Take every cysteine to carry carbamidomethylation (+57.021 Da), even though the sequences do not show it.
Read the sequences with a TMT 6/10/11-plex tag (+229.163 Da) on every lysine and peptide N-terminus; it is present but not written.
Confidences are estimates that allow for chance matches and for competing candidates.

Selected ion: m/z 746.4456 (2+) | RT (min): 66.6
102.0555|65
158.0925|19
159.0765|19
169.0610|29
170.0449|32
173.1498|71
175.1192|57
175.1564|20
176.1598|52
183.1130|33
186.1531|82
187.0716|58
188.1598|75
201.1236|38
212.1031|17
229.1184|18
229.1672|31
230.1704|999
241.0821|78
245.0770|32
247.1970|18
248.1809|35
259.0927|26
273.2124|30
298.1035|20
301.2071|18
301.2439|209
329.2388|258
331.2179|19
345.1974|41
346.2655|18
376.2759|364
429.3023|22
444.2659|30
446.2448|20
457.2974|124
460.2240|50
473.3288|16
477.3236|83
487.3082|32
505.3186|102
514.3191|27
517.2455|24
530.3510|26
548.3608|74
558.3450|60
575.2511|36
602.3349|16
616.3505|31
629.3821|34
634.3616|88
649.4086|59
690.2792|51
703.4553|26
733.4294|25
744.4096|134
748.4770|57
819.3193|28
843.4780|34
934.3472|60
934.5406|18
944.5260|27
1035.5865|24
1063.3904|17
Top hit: VQTADVTATK, 0.99
Error: +3.8 ppm; Bonds covered: 9 of 9; Order not fixed by the main ion series: none
Fragment ions:
102.0555|65 = ?
158.0925|19 = ?
159.0765|19 = ?
169.0610|29 = ?
170.0449|32 = ?
173.1498|71 = ?
175.1192|57 = ?
175.1564|20 = ?
176.1598|52 = ?
183.1130|33 = ?
186.1531|82 = ?
187.0716|58 = ?
188.1598|75 = ?
201.1236|38 = ?
212.1031|17 = ?
229.1184|18 = ?
229.1672|31 = ?
230.1704|999 = tag ion
241.0821|78 = ?
245.0770|32 = ?
247.1970|18 = ?
248.1809|35 = ?
259.0927|26 = ?
273.2124|30 = ?
298.1035|20 = ?
301.2071|18 = ?
301.2439|209 = a1
329.2388|258 = b1
331.2179|19 = ?
345.1974|41 = ?
346.2655|18 = ?
376.2759|364 = y1
429.3023|22 = a2
444.2659|30 = ?
446.2448|20 = ?
457.2974|124 = b2
460.2240|50 = ?
473.3288|16 = ?
477.3236|83 = y2
487.3082|32 = ?
505.3186|102 = ?
514.3191|27 = ?
517.2455|24 = ?
530.3510|26 = a3
548.3608|74 = y3
558.3450|60 = b3
575.2511|36 = ?
602.3349|16 = ?
616.3505|31 = ?
629.3821|34 = b4
634.3616|88 = ?
649.4086|59 = y4
690.2792|51 = ?
703.4553|26 = ?
733.4294|25 = ?
744.4096|134 = b5
748.4770|57 = y5
819.3193|28 = ?
843.4780|34 = b6
934.3472|60 = ?
934.5406|18 = y7
944.5260|27 = b7
1035.5865|24 = y8
1063.3904|17 = ?

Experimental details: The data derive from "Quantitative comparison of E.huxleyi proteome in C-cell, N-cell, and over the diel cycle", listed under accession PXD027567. The sample was sourced from Emiliania huxleyi. The digesting enzyme was trypsin. Data were collected with HCD fragmentation on Q Exactive HF.